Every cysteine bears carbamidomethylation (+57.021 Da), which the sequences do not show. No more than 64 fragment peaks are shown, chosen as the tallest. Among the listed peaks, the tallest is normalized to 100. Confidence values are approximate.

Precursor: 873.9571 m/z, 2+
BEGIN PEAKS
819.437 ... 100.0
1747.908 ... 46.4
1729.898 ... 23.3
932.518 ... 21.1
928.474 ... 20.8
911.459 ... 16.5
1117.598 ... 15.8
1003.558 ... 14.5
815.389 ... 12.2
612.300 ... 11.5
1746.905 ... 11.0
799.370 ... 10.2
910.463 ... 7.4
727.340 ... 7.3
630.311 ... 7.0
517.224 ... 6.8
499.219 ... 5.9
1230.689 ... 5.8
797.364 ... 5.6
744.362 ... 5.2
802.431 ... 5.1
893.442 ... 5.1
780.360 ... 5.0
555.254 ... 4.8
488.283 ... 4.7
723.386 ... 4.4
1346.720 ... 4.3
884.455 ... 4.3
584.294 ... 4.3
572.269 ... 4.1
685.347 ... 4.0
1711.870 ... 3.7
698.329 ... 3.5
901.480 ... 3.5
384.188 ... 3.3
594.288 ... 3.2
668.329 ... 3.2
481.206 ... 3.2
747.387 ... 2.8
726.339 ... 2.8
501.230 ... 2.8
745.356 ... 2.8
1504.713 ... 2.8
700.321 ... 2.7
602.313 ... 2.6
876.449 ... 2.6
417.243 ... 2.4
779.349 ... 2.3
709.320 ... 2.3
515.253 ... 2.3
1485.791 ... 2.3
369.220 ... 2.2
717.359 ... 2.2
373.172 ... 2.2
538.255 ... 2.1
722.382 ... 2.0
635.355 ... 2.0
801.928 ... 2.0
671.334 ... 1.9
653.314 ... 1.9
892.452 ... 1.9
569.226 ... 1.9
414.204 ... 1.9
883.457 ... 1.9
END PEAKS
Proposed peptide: GSVGTDLNAIPSFAIER
Confidence in the match: 99%
PTMs: none
Theoretical neutral mass: 1745.8948 Da
Precursor mass error: +2.8 ppm
Bond coverage: 10 of 16
Marked peaks:
int(VGTD) 373.172
b5-H2O 384.188
y3 417.243
y4 488.283
b6-H2O 499.219
b6 517.224
a7 602.313
b7-H2O 612.300
b7 630.311
y5 635.355
y6 722.382
b8-H2O 726.339
b8 744.362
y15(2+) 801.928
b9 815.389
y7 819.437
b10-H2O 910.463
b10-NH3 911.459
b10 928.474
y8 932.518
y9 1003.558
y10 1117.598
y11 1230.689
precursor 1746.905

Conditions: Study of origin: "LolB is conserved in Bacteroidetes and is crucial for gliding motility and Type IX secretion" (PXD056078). Material from Flavobacterium johnsoniae was analysed. Enzymatic digestion was performed using trypsin. The instrument in this experiment was timsTOF Pro.